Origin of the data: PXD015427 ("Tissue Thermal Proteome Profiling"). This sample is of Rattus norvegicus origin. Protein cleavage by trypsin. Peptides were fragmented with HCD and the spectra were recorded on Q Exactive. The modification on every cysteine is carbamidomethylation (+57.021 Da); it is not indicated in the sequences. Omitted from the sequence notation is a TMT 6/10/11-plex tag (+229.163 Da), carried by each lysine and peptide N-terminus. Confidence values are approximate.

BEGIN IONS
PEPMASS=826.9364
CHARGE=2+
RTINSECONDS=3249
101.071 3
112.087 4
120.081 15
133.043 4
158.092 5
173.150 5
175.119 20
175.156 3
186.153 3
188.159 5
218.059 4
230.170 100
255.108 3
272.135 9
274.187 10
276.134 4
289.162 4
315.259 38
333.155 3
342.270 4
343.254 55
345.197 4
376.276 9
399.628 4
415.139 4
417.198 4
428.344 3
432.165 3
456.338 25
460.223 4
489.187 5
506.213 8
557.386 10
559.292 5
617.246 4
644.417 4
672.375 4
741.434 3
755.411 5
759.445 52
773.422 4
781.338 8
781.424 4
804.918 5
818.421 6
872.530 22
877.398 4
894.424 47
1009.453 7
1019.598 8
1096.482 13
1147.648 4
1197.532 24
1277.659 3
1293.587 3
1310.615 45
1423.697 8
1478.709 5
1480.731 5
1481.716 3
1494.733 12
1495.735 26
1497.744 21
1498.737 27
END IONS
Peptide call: ILTSDIFQGCNR 99%
Chemical formula: C68[13C]4H118N19[15N]O22S; Theoretical neutral mass: 1651.8555 Da; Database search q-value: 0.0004; From protein: von Willebrand factor (Vwf, F1M957); Organism: Rattus norvegicus; Precursor neutral mass: 1651.858 Da
Peak annotations: tag ion (230.170), b(1) (343.254), b(5) (759.445), y(7) (894.424), y(11) (1310.615), a(1) (315.259), b(2) (456.338), y(10) (1197.532), b(6) (872.530), y(1) (175.119), Imm-F (120.081), y(9) (1096.482), b(3) (557.386), y(2)-NH3 (272.135), b(7) (1019.598), y(4) (506.213), y(6) (781.338), y(8) (1009.453), precursor-NH3^2+ (818.421), y(1)-NH3 (158.092), y(4)-NH3 (489.187), y(2) (289.162), b(8) (1147.648), int. LTSD (417.198), int. GC (218.059), Imm-R-NH3 (112.087), int. FQ (276.134), Imm-C(cam) (133.043), b(4) (644.417), y(7)-NH3 (877.398), y(5)-NH3 (617.246), Imm-Q (101.071), y(11)-NH3 (1293.587), y(3)-NH3 (432.165), b(5)-H2O (741.434), a(2) (428.344), int. FQG (333.155)